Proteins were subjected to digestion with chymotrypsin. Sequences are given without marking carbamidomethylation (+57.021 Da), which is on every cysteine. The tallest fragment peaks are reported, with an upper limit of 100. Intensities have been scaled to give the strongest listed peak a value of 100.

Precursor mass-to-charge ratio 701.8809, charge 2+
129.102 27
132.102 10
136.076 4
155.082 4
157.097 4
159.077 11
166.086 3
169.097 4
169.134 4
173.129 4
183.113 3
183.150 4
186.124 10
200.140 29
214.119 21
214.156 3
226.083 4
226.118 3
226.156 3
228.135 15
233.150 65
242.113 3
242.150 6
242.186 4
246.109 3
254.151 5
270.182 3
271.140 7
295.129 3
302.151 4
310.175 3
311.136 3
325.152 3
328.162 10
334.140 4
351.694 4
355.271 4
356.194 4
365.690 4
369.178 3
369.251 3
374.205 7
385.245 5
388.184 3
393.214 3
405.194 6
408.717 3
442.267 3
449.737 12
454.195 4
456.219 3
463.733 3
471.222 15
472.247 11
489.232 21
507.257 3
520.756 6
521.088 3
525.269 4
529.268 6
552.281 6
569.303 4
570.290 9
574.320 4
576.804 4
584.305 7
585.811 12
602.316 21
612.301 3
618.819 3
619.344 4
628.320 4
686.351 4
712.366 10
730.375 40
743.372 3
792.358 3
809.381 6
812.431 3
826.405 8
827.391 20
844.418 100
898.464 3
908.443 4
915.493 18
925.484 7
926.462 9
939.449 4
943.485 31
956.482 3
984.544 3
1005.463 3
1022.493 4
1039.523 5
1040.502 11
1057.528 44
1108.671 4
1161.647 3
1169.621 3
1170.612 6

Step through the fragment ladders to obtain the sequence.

Given a precursor m/z of 701.8809 and a charge of 2+, the neutral mass equals 1401.747 Da.

b ions read from the N-terminal end; the starting point is a proton (1.007):
b2 159.077: +158.070 = a gap that fits A + S, or G + T (order open)
b3 246.109: +87.032 = S
b4 374.205: +128.096 = K
b5 489.232: +115.027 = D
b6 602.316: +113.084 = L/I
b7 730.375: +128.059 = Q
b8 844.418: +114.043 = N
b9 943.485: +99.067 = V
b10 1057.528: +114.043 = N
b11 1170.612: +113.084 = L/I
Delta (MH+ - H2O - last b): 214.13 = a gap that fits L/I + T (order open)

What the steps support is [158.070]SKDLQNVNL[214.13]; they leave the rest open. L stands for leucine or isoleucine, which have the same mass.

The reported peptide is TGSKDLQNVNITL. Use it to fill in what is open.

The gap of 158.070 is TG, calculated 158.069.
The gap of 214.13 is TL, calculated 214.132.
Calculated mass 1401.746 Da; observed 1401.747 Da.

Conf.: 99%
Peak labels: 132.10 (y1), 159.08 (b2), 186.12 (int. NV-CO), 200.14 (int. NI-CO), 214.12 (int. NV), 214.16 (int. LQ-CO), 228.14 (int. NI), 233.15 (y2), 242.15 (int. LQ), 246.11 (b3), 328.16 (int. NVN), 356.19 (b4-H2O), 365.69 (b7^2+), 374.21 (b4), 388.18 (int. GSKD), 442.27 (y4-H2O), 456.22 (int. QNVN), 463.73 (b9-NH3^2+), 471.22 (b5-H2O), 472.25 (b9^2+), 489.23 (b5), 520.76 (b10-NH3^2+), 529.27 (b10^2+), 574.32 (a6), 576.80 (b11-H2O^2+), 584.31 (b6-H2O), 585.81 (b11^2+), 602.32 (b6), 712.37 (b7-H2O), 730.38 (b7), 826.41 (b8-H2O), 827.39 (b8-NH3), 844.42 (b8), 915.49 (a9), 925.48 (b9-H2O), 926.46 (b9-NH3), 943.49 (b9), 1039.52 (b10-H2O), 1040.50 (b10-NH3), 1057.53 (b10), 1170.61 (b11)